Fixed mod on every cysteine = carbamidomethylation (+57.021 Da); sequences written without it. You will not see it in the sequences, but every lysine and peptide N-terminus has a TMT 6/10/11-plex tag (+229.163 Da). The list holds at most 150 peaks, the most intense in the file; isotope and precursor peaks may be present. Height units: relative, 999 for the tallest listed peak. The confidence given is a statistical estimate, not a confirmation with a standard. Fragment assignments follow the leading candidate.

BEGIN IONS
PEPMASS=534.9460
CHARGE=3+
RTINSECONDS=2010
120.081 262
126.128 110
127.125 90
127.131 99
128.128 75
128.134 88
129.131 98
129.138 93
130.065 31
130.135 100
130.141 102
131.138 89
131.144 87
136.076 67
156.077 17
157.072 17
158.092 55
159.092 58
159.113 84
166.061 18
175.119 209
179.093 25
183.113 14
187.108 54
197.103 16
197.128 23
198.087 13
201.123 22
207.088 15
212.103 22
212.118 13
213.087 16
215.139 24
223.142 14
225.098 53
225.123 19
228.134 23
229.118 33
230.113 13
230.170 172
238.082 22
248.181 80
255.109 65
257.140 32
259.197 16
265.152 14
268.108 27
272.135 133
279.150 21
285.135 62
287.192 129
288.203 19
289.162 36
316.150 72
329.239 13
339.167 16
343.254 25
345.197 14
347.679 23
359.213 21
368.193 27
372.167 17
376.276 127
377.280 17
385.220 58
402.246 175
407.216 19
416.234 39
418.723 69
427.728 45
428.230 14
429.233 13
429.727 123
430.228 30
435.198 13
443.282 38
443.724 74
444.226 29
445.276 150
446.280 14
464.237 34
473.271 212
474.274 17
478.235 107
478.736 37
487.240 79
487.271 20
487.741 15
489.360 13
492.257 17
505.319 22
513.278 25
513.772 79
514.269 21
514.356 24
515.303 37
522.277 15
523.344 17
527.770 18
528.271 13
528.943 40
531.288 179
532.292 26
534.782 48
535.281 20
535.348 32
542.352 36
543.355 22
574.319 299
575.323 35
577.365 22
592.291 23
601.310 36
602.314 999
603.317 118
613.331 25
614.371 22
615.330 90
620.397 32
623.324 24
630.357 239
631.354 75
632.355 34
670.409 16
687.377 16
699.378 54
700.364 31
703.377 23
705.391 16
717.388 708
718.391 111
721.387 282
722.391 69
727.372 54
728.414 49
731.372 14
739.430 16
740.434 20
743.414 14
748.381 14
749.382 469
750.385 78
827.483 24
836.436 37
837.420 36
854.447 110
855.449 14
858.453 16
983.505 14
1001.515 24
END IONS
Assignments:
ion	m/z
imm F	120.081
tag reporter	126.128
tag reporter	127.125
tag reporter	127.131
tag reporter	128.128
tag reporter	128.134
tag reporter	129.131
tag reporter	129.138
tag reporter	130.135
tag reporter	130.141
tag reporter	131.138
tag reporter	131.144
y1-NH3	158.092
imm W	159.092
int. SV-CO	159.113
y1	175.119
int. SV	187.108
int. HS-CO	197.103
int. VE-CO	201.123
int. HS-H2O	207.088
int. HS	225.098
int. LN	228.134
int. VE	229.118
cleaved tag	230.170
y4-H2O++	257.140
a1	259.197
y2-NH3	272.135
int. FH	285.135
b1	287.192
y2	289.162
int. SVE	316.150
int. FHS	372.167
y3-NH3	385.220
y3	402.246
y7-H2O++	418.723
y7++	427.728
y7++ isotope	428.230
int. SVEL	429.233
b5++	443.724
b5++ isotope	444.226
a2	445.276
a2 isotope	446.280
b2	473.271
b2 isotope	474.274
b6-H2O++	478.235
b6-H2O++ isotope	478.736
b6++	487.240
b6++ isotope	487.741
y8-H2O++	492.257
y4-H2O	513.278
b7-H2O++	527.770
b7-H2O++ isotope	528.271
precursor-H2O+++	528.943
y4	531.288
y4 isotope	532.292
a3	574.319
a3 isotope	575.323
b8-H2O++	592.291
b3	602.314
b3 isotope	603.317
y5-NH3	613.331
y5	630.357
y5 isotope	631.354
y5 2nd isotope	632.355
y6-H2O	699.378
y6-NH3	700.364
y6	717.388
y6 isotope	718.391
a4	721.387
a4 isotope	722.391
b4-H2O	731.372
b4	749.382
b4 isotope	750.385
y7-H2O	836.436
y7-NH3	837.420
y7	854.447
y7 isotope	855.449
y8-H2O	983.505
y8	1001.515
First choice: GWEFHSVELNR
Est. probability: 99%
Other candidates: -
Elemental formula: C70[13C]4H108N19[15N]O20
Calculated monoisotopic mass: 1601.8153 Da
Precursor mass error: +0.5 ppm
Bond coverage: 10 of 10
Observed mass: 1601.816 Da
Residues the ladder does not order: none

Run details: Taxon: Rattus norvegicus. Sample conditions: material: whole brain. The peptides result from digestion with trypsin. Instrument and fragmentation method: Orbitrap Fusion, HCD.